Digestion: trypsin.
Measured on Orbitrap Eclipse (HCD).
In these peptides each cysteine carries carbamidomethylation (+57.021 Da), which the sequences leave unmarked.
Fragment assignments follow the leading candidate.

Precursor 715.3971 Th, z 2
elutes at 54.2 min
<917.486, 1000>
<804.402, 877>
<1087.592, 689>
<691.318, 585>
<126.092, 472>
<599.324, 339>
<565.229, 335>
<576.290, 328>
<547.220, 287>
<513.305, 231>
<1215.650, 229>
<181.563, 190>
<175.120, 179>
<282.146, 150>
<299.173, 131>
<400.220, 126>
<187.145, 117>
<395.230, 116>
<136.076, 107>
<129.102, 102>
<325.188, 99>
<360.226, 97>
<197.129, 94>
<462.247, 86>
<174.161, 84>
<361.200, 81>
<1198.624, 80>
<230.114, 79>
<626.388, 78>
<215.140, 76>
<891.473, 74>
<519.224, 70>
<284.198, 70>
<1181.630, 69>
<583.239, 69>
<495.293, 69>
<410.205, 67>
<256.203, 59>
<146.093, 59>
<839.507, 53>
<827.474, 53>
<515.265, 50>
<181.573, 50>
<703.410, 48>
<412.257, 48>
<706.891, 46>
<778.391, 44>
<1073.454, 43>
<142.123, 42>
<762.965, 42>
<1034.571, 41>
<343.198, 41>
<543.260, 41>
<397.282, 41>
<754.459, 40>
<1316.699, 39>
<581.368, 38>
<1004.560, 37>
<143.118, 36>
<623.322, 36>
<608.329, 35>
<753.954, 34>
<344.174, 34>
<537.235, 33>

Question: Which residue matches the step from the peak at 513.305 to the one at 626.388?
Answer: gap=113.083; residue=leucine or isoleucine (L/I); residue mass=113.084

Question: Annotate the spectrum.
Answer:
ion	m/z
y1	175.120
y2	361.200
y3	462.247
y4	576.290
y5	691.318
y6	804.402
y7	917.486
y8	1087.592
y9	1215.650
y9^2	608.329
y10	1316.699
b2	215.140
b3	343.198
b4	513.305
b5	626.388
y2-NH3	344.174
y9-NH3	1198.624
y9-H2O^2	599.324
b2-H2O	197.129
b3-H2O	325.188
b4-H2O	495.293
a2	187.145
internal TQ	230.114
internal K[Acetyl]L-CO	256.203
internal K[Acetyl]L	284.198
internal QK[Acetyl]	299.173
internal K[Acetyl]LI	397.282
internal TQK[Acetyl]	400.220
internal QK[Acetyl]L	412.257
immonium K(ac)-NH3	126.092
immonium K(ac)	143.118

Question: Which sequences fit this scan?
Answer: LTQK[Acetyl]LIDNTWR
Est. probability: 99%
Lower-ranked matches: none

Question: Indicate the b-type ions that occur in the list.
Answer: b2, b3, b4 and b5.